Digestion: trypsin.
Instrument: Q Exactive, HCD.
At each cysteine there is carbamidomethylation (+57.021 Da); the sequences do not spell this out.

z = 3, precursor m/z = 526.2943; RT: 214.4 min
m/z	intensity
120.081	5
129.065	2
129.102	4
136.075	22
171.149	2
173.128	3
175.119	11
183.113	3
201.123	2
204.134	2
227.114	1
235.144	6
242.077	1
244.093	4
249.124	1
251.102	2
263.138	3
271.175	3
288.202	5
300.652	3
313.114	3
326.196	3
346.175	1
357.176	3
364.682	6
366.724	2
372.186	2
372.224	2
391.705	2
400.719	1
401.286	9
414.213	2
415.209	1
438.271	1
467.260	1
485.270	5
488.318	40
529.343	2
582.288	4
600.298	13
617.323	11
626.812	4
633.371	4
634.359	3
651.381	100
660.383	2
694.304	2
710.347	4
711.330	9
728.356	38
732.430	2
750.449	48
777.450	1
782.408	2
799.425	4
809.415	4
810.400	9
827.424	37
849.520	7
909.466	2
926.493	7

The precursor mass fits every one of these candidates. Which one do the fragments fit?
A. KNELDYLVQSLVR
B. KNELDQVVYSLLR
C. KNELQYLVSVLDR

Result: B, KNELDQVVYSLLR. Totals of matched b and y ions: 5 for A, 17 for B and 3 for C.

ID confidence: 0.99
What each peak is: {"175.119": "y1+", "288.202": "y2+", "401.286": "y3+", "488.318": "y4+", "651.381": "y5+", "326.196": "y5++", "750.449": "y6+", "849.520": "y7+", "372.186": "b3+", "485.270": "b4+", "600.298": "b5+", "300.652": "b5++", "728.356": "b6+", "364.682": "b6++", "827.424": "b7+", "414.213": "b7++", "926.493": "b8+", "271.175": "y2-NH3+", "633.371": "y5-H2O+", "634.359": "y5-NH3+", "366.724": "y6-H2O++", "467.260": "b4-H2O+", "582.288": "b5-H2O+", "710.347": "b6-H2O+", "711.330": "b6-NH3+", "809.415": "b7-H2O+", "810.400": "b7-NH3+", "909.466": "b8-NH3+", "799.425": "a7+", "173.128": "int. SL-CO", "183.113": "int. SL-H2O", "201.123": "int. SL", "235.144": "int. VY-CO", "244.093": "int. NE", "251.102": "int. YS", "263.138": "int. VY", "357.176": "int. NEL", "136.075": "Y immonium"}